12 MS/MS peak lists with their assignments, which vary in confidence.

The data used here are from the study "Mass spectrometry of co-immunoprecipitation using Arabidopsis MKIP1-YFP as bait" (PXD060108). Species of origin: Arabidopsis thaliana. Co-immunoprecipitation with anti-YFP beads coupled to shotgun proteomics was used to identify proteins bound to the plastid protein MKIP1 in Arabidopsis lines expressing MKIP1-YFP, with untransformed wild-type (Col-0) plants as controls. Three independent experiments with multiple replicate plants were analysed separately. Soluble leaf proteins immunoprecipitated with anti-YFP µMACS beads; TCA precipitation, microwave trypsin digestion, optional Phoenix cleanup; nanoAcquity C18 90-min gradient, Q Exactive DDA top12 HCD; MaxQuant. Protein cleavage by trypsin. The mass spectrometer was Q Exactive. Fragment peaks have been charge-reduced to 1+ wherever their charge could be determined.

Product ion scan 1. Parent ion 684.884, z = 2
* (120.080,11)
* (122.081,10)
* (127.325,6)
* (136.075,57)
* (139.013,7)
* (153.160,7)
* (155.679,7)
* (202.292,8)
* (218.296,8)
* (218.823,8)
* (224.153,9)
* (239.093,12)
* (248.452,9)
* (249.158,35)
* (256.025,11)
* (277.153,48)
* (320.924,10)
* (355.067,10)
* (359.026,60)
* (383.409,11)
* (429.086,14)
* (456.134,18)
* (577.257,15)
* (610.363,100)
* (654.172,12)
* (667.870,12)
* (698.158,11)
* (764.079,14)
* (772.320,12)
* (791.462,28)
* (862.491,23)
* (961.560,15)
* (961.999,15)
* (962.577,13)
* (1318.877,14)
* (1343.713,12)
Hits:
1. LYMVAPFLSSLK | 90%
Mods: none
What each peak is: 120.080 is imm(F), 136.075 is imm(Y), 249.158 is a2, 277.153 is b2, 791.462 is y7, 862.491 is y8, 961.560 is y9

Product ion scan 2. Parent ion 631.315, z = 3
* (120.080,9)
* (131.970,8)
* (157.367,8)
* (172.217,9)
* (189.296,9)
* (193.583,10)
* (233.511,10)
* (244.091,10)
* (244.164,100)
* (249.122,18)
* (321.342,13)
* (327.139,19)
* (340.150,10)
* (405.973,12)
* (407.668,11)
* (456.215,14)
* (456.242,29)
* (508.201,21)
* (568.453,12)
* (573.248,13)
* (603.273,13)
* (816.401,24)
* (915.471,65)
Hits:
1. QDTYIQEVVNETLDPK | 90%
Mods: none
What each peak is: 244.091 is b2, 244.164 is y2, 456.242 is int(QEVV), 508.201 is b4, 603.273 is b5-H2O, 816.401 is y7, 915.471 is y8

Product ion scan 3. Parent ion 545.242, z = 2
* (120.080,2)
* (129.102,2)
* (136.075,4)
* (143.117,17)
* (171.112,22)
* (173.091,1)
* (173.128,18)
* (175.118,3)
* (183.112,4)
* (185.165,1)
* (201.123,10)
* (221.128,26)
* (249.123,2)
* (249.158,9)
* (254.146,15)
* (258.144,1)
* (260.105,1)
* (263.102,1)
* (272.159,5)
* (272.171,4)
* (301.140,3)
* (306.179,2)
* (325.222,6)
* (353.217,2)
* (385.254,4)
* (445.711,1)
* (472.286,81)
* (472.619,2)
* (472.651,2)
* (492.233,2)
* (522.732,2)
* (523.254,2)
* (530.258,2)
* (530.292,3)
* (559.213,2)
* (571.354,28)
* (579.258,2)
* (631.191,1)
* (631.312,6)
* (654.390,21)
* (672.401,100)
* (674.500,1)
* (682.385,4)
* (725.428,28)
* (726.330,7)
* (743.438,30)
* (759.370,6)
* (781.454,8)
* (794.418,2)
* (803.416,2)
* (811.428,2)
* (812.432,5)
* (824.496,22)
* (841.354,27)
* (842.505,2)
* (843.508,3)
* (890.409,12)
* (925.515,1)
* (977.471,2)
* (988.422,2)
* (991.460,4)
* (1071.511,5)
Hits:
1. TFDFSSEEK | 90%
Mods: none
What each peak is: 120.080 is imm(F), 129.102 is y1-H2O, 221.128 is a2, 249.123 is b2, 258.144 is y2-H2O, 492.233 is y4, 579.258 is y5, 726.330 is y6, 841.354 is y7, 988.422 is y8

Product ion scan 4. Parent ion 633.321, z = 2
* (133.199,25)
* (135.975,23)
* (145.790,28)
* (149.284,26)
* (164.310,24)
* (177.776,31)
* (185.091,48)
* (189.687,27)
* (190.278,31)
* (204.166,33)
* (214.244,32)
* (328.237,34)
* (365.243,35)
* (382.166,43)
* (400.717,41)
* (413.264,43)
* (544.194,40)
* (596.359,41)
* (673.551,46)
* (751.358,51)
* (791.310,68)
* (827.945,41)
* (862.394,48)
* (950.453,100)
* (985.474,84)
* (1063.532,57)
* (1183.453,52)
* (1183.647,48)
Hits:
1. TTIAQEVFNDK | 90%
Mods: none
What each peak is: 185.091 is b2-H2O, 751.358 is y6, 862.394 is y7-NH3, 950.453 is y8, 1063.532 is y9

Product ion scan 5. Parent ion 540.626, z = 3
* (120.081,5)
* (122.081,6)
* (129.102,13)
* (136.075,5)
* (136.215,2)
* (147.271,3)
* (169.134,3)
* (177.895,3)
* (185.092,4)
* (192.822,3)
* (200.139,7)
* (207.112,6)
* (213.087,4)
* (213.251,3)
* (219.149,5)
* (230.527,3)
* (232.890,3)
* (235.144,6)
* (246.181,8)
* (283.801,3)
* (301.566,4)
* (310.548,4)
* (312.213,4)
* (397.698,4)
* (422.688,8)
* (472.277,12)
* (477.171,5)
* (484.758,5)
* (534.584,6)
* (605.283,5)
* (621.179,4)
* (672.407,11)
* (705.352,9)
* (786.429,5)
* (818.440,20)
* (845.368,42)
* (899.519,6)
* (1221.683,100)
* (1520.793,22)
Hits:
1. VPDSPPQLDAKPEVK | 90%
Mods: none
What each peak is: 129.102 is y1-H2O, 169.134 is a2, 185.092 is int(SP), 200.139 is int(AK), 213.087 is int(PD), 246.181 is y2, 472.277 is y4, 786.429 is y7, 899.519 is y8, 1221.683 is y11, 1520.793 is y14

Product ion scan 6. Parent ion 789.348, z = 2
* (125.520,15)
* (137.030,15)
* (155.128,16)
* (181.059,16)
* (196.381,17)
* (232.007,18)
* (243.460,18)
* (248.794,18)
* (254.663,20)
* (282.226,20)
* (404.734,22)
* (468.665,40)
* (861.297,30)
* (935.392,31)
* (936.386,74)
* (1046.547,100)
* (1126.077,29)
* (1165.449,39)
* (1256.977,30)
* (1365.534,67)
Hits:
1. IVAEDDGDDDASISR | 60%
What each peak is: 935.392 is y9, 1165.449 is y11, 1365.534 is y13

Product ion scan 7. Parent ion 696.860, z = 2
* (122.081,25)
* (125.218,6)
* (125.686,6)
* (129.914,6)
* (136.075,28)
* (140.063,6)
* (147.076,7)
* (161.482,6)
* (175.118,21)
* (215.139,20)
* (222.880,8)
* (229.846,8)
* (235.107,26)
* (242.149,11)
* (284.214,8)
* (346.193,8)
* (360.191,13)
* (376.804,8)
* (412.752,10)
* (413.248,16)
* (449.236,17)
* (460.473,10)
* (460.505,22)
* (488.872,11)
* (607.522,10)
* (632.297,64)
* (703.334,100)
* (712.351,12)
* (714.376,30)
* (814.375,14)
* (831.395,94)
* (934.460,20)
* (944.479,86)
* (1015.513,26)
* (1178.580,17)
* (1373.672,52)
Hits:
1. LTYALQAAEQER | 99%
Mods: none
What each peak is: 136.075 is imm(Y), 175.118 is y1, 215.139 is b2, 235.107 is int(YA), 242.149 is int(LQ), 360.191 is b3-H2O, 449.236 is b4, 632.297 is y5, 703.334 is y6, 814.375 is y7-NH3, 831.395 is y7, 944.479 is y8, 1015.513 is y9, 1178.580 is y10

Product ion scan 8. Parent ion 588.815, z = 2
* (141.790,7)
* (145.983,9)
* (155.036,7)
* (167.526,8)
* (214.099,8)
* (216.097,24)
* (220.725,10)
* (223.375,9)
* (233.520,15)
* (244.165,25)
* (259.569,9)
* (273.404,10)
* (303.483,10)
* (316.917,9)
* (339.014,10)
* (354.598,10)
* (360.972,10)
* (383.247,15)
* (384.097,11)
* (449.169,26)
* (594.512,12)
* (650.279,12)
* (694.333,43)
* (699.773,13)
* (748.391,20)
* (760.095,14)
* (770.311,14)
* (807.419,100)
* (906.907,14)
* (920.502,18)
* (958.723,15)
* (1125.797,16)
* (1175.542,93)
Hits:
1. AANILNASTSSK | 90%
Mods: none
What each peak is: 694.333 is y7, 807.419 is y8, 920.502 is y9

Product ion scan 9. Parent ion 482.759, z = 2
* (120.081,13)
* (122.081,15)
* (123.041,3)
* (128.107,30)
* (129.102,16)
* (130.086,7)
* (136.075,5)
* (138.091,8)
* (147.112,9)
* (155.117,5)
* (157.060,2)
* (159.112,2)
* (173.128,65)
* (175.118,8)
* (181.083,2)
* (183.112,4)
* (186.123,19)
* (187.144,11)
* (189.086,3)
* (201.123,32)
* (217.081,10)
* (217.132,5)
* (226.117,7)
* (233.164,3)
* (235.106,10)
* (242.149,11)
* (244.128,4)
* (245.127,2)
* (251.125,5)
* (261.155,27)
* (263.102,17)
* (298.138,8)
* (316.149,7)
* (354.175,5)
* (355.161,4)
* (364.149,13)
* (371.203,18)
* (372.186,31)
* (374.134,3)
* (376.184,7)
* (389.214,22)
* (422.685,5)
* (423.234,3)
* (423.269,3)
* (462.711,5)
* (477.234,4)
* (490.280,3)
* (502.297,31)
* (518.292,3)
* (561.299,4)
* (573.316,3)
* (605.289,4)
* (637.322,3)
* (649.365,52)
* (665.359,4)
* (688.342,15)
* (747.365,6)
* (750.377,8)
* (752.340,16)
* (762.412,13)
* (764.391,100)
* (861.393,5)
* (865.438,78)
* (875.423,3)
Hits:
1. VTDFLQNK | 99%
Mods: none
What each peak is: 120.081 is imm(F), 129.102 is y1-H2O, 130.086 is y1-NH3, 147.112 is y1, 173.128 is a2, 183.112 is b2-H2O, 189.086 is int(TD-CO), 201.123 is b2, 217.081 is int(TD), 235.106 is int(DF-CO), 242.149 is int(LQ), 244.128 is y2-NH3, 261.155 is y2, 263.102 is int(DF), 298.138 is b3-H2O, 316.149 is b3, 364.149 is int(TDF), 371.203 is y3-H2O, 372.186 is y3-NH3, 376.184 is int(DFL), 389.214 is y3, 477.234 is int(TDFL), 502.297 is y4, 649.365 is y5, 747.365 is y6-NH3, 764.391 is y6, 865.438 is y7

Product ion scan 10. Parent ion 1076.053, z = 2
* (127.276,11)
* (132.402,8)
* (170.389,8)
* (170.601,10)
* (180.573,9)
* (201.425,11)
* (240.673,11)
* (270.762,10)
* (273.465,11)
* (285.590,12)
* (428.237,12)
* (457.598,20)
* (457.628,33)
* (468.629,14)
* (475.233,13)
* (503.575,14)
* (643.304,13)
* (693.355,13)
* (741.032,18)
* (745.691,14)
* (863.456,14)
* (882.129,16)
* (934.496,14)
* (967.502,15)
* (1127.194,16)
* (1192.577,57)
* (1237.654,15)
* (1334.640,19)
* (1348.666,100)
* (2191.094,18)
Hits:
1. VTFVNELGVEEAGIDGGGIFK | 90%
Mods: none
What each peak is: 693.355 is y7, 863.456 is y9, 934.496 is y10, 1192.577 is y12, 1348.666 is y14

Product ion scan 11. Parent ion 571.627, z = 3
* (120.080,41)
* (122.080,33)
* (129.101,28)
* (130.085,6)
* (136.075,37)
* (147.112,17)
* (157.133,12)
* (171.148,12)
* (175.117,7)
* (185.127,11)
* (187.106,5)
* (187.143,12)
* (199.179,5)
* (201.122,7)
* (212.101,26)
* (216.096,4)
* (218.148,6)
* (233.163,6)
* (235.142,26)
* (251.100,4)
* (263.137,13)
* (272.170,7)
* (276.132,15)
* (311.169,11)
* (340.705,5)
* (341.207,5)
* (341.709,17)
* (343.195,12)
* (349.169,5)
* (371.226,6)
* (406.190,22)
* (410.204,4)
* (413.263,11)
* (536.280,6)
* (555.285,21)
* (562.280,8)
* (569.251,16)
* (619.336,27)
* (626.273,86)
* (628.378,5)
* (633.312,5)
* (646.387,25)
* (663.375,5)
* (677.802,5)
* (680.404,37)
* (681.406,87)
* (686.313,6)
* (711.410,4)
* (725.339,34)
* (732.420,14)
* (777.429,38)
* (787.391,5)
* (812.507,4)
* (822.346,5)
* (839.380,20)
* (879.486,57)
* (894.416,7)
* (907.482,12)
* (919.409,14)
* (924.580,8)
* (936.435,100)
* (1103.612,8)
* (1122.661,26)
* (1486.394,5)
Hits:
1. FKGVTLMPNVGYGSDK | 99%
Mods: none
What each peak is: 120.080 is imm(F), 129.101 is y1-H2O, 130.085 is y1-NH3, 136.075 is imm(Y), 147.112 is y1, 201.122 is int(VT), 212.101 is int(PN), 311.169 is int(PNV), 349.169 is y3, 371.226 is int(GVTL), 406.190 is y4, 569.251 is y5, 626.273 is y6, 628.378 is b6-H2O, 646.387 is b6, 725.339 is y7, 777.429 is b7, 839.380 is y8, 919.409 is y9-NH3, 936.435 is y9

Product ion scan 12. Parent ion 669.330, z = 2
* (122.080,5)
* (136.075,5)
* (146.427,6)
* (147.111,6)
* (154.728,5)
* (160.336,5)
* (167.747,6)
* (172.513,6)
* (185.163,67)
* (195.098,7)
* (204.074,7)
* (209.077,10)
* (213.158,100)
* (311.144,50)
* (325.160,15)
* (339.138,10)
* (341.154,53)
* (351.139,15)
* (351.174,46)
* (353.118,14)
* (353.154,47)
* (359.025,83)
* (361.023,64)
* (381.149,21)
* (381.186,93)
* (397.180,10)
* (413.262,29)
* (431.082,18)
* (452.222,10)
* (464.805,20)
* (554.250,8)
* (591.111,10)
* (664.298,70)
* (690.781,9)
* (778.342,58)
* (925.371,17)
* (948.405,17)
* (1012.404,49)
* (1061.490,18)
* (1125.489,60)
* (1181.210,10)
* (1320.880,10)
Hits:
1. VLLSM(+15.99)NPDNYR | 99%
Mods: oxidation on M5
What each peak is: 136.075 is imm(Y), 185.163 is a2, 213.158 is b2, 452.222 is y3, 554.250 is y9-H2O^2, 664.298 is y5, 778.342 is y6, 925.371 is y7, 948.405 is y8-CH4SO, 1012.404 is y8, 1061.490 is y9-CH4SO, 1125.489 is y9